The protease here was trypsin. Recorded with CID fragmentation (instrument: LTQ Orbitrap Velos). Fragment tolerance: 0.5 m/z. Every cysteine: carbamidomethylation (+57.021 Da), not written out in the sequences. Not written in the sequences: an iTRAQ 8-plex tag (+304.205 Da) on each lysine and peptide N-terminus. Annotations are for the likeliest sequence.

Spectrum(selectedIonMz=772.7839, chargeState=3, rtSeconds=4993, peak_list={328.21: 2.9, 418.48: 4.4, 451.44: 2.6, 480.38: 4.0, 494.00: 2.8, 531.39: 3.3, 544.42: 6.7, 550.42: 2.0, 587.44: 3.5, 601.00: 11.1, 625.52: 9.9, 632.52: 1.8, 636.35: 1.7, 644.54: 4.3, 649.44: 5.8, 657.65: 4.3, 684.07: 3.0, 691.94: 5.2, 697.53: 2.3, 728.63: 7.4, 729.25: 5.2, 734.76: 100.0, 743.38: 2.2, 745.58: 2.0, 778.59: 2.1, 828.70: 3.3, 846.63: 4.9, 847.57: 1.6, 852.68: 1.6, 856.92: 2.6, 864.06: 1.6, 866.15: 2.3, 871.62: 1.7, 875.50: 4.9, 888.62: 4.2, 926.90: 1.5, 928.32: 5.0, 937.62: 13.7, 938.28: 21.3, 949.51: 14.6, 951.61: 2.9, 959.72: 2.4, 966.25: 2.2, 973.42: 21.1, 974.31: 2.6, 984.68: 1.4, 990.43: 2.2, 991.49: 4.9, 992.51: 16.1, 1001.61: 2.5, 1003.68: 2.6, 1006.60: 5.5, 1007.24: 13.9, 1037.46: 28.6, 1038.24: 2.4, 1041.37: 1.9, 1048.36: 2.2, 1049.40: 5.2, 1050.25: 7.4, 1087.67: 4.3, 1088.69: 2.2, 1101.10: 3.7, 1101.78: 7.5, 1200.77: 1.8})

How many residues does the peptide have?
Residue count: 15.

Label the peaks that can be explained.
875.50 [y5], 1003.68 [y6], 636.35 [b3], 846.63 [b5], 959.72 [b6], 1087.67 [b7], 544.42 [b7^2], 1200.77 [b8], 601.00 [b8^2], 937.62 [b11^2], 973.42 [b12^2], 1037.46 [b13^2], 734.76 [b14^3], 847.57 [b5+i], 1088.69 [b7+i]

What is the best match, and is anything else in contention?
TDDPLLQLLQKAQQP
Confidence in the match: firm
Next best: none

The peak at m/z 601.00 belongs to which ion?
That peak, m/z 601.00, is b8^2: the first 8 residues (TDDPLLQL), charge 2+.

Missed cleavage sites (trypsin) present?
1, after K11.

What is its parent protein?
m7GpppX diphosphatase (Dcps, Q8K4F7, Rattus norvegicus), residues 322 to 336.

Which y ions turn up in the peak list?
y5 and y6.